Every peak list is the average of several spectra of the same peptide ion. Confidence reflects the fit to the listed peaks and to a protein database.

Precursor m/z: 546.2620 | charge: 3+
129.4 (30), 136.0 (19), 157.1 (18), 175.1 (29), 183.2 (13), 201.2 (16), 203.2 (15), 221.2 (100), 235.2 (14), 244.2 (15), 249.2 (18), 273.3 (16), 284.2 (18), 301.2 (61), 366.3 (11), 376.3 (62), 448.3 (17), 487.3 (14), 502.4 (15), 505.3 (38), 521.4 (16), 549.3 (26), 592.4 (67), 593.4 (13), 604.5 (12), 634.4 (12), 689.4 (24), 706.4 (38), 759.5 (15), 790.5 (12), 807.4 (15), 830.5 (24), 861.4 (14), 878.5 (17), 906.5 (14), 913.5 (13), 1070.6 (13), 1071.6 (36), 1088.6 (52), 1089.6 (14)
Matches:
#1 TFYHPLATNSESNR, probability 0.99
Theoretical neutral mass: 1635.7641 Da
Cleavages seen: 9 of 13
Stretches of unproven order: T1-F2, Y3-H4, P5-L6, S12-N13
Interpreted peaks: {"175.1": "y1", "376.3": "y3", "505.3": "y4", "592.4": "y5", "706.4": "y6", "807.4": "y7", "878.5": "y8", "1088.6": "y10", "249.2": "b2", "549.3": "b4", "830.5": "b7", "157.1": "y1-H2O", "689.4": "y6-NH3", "861.4": "y8-NH3", "1070.6": "y10-H2O", "1071.6": "y10-NH3", "604.5": "y11-H2O 2+", "913.5": "b8-H2O", "221.2": "a2", "521.4": "a4", "487.3": "y9-H2O 2+ or y4-H2O", "759.5": "b6 or y13-H2O 2+", "593.4": "y5 isotope", "1089.6": "y10 isotope"}

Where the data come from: Sample organism: Zea mays. Fragmentation was done with HCD. Fragments were measured at unit resolution, so match them within 0.5 m/z.